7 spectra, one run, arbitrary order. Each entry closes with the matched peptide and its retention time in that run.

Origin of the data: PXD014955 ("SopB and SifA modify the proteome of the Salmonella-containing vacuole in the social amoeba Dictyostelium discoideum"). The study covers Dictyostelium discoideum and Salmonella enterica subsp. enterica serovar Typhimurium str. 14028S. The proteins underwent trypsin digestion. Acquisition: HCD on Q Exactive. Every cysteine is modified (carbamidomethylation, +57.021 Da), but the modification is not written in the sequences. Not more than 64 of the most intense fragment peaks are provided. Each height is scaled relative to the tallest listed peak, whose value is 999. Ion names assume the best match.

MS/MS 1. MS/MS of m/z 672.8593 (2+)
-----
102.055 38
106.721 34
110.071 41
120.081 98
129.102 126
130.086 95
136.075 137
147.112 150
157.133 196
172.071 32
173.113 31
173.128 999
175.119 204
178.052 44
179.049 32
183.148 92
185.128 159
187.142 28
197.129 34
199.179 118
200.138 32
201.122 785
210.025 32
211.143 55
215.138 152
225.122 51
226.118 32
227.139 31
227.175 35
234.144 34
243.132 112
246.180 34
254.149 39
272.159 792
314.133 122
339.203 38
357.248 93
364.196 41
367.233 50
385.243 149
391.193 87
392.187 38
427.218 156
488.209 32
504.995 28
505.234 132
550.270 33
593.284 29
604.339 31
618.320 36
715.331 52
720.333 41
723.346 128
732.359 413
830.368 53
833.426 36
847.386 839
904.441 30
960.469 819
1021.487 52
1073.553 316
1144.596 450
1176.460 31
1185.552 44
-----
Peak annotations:
175.119	y1 +R
391.193	y3 +SE
505.234	y4 +N
618.320	y5 +L
732.359	y6 +N
847.386	y7 +D
960.469	y8 +L
1073.553	y9 +L
1144.596	y10 +A
201.122	b2 +SI
272.159	b3 +A
385.243	b4 +L
488.209	y4-NH3
715.331	y6-NH3
830.368	y7-NH3
254.149	b3-H2O
367.233	b4-H2O
173.128	a2
357.248	a4
157.133	internal-IA-CO
185.128	internal-IA
199.179	internal-LL-CO
227.175	internal-LL
102.055	Imm-E
Ranked matches:
1) SIALLDNLNSER: 99%
RT (min): 15.6

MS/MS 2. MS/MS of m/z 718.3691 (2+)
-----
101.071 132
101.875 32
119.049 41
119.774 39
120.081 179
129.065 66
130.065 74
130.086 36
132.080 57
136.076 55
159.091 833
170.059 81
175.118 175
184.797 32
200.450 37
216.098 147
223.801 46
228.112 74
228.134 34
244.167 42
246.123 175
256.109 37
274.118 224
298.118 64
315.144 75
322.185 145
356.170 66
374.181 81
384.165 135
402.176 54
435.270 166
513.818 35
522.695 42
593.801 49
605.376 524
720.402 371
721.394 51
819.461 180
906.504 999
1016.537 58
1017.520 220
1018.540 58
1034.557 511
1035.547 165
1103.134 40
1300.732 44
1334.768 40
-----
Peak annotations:
175.118	y1 +R
322.185	y2 +F
435.270	y3 +L
605.376	y5 +GI
720.402	y6 +D
819.461	y7 +V
906.504	y8 +S
1034.557	y9 +Q
129.065	b2 +GA
216.098	b3 +S
402.176	b4 +W
384.165	b4-H2O
101.071	a2
374.181	a4
246.123	internal-SW-CO
256.109	internal-SW-H2O
274.118	internal-SW
315.144	internal-WQ
120.081	Imm-F
159.091	Imm-W
Ranked matches:
1) GASWQSVDGILFR: 99%
RT (min): 19.0

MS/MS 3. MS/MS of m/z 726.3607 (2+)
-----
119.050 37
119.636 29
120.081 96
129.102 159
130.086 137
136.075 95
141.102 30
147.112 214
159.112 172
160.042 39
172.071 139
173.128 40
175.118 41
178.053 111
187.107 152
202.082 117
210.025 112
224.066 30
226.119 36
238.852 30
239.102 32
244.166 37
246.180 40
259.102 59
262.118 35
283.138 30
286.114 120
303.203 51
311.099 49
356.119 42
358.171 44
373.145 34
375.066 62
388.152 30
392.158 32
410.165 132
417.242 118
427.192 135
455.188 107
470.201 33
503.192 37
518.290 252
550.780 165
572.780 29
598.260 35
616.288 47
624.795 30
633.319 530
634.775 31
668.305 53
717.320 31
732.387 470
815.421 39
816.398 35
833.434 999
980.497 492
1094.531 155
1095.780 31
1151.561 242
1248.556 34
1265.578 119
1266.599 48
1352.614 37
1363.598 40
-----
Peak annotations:
147.112	y1 +K
246.180	y2 +V
303.203	y3 +G
417.242	y4 +N
518.290	y5 +T
633.319	y6 +D
732.387	y7 +V
833.434	y8 +T
980.497	y9 +F
1094.531	y10 +N
1151.561	y11 +G
187.107	b2 +VS
358.171	b4 +NG
129.102	y1-H2O
130.086	y1-NH3
616.288	y6-NH3
815.421	y8-H2O
816.398	y8-NH3
624.795	y12-NH3^2
668.305	y13-NH3^2
283.138	b3-H2O
455.188	b5-NH3
159.112	a2
172.071	internal-NG
202.082	internal-SN
259.102	internal-SNG
262.118	internal-NF
286.114	internal-NGN
373.145	internal-SNGN
120.081	Imm-F
Ranked matches:
1) VSNGNFTVDTNGVK: 99%
RT (min): 10.3

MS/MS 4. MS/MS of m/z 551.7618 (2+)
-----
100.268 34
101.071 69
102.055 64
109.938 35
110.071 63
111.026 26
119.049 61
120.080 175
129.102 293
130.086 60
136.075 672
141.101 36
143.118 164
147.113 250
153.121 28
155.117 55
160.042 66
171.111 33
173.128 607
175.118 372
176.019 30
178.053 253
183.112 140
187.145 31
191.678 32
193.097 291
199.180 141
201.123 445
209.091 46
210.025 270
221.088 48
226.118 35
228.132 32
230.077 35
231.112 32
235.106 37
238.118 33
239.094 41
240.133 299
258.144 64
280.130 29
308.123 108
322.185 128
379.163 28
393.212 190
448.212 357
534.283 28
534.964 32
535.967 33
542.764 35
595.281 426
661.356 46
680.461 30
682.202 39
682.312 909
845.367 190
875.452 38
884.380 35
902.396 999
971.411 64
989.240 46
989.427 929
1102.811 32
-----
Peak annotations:
175.118	y1 +R
448.212	y4 +GSE
595.281	y5 +F
682.312	y6 +S
845.367	y7 +Y
902.396	y8 +G
989.427	y9 +S
201.123	b2 +LS
258.144	b3 +G
884.380	y8-H2O
971.411	y9-H2O
183.112	b2-H2O
240.133	b3-H2O
173.128	a2
235.106	internal-SF
308.123	internal-SGY
379.163	internal-SFGS
102.055	Imm-E
120.080	Imm-F
136.075	Imm-Y
Ranked matches:
1) LSGYSFGSER: 99%
RT (min): 10.2

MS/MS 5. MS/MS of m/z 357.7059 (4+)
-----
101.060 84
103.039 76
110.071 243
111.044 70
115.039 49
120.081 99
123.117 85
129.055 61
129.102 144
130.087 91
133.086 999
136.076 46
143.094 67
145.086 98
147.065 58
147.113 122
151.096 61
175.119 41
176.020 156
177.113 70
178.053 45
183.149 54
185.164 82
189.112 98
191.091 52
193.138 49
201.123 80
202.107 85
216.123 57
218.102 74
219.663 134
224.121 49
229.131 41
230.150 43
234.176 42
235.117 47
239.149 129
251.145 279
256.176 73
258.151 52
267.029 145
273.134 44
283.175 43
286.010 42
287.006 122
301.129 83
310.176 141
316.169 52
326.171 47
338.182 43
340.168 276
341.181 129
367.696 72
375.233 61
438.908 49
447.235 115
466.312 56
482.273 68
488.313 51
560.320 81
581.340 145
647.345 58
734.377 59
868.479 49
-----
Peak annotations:
147.113	y1 +K
310.176	y2 +Y
447.235	y3 +H
224.121	y3^2
560.320	y4 +L
647.345	y5 +S
734.377	y6 +S
367.696	y6^2
438.908	y11^3
466.312	b4
868.479	b8
129.102	y1-H2O
130.087	y1-NH3
185.164	a2
326.171	internal-PLD
338.182	internal-SLH
482.273	internal-RPLD
110.071	Imm-H
136.076	Imm-Y
Ranked matches:
1) LVRPLDSSLHYK: 99%
RT (min): 9.4

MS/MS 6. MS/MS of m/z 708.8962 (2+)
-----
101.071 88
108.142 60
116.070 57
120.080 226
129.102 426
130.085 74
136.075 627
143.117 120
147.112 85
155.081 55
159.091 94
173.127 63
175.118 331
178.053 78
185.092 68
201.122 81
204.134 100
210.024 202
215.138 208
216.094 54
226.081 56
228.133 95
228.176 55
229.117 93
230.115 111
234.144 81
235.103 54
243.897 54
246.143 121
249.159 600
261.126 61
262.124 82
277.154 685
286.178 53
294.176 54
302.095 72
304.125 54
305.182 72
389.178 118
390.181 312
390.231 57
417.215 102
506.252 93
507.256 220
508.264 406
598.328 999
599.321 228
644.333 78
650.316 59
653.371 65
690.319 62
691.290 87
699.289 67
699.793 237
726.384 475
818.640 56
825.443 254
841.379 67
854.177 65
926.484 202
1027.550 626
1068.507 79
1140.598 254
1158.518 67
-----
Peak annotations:
175.118	y1 +R
598.328	y5
726.384	y6 +Q
825.443	y7 +V
1027.550	y9 +TT
277.154	b2 +IY
390.231	b3 +I
249.159	a2
173.127	internal-TV-CO
201.122	internal-TV
215.138	internal-IT
228.133	internal-VQ
101.071	Imm-Q
136.075	Imm-Y
Ranked matches:
1) IYITTVQPPTQR: 99%
RT (min): 12.5

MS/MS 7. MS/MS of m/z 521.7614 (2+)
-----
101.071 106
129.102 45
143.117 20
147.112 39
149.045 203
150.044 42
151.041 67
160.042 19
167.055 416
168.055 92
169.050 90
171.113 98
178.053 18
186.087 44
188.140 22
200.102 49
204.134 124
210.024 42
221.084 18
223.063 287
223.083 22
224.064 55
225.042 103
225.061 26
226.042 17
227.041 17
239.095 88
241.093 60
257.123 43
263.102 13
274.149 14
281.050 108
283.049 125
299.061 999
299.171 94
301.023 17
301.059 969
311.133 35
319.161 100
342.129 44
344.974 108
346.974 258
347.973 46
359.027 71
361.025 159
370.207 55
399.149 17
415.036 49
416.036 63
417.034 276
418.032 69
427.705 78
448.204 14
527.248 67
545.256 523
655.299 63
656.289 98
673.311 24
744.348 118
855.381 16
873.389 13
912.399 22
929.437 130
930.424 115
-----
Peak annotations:
147.112	y1 +K
204.134	y2 +G
319.161	y3 +D
448.204	y4 +E
545.256	y5 +P
673.311	y6 +Q
744.348	y7 +A
929.437	y9 +GQ
171.113	b2 +IG
299.171	b3 +Q
370.207	b4 +A
129.102	y1-H2O
527.248	y5-H2O
655.299	y6-H2O
656.289	y6-NH3
855.381	y8-NH3
427.705	y8-H2O^2
912.399	y9-NH3
143.117	a2
257.123	internal-GQA
342.129	internal-PED
399.149	internal-PEDG
101.071	Imm-Q
Ranked matches:
1) IGQAQPEDGK: 99%
RT (min): 3.8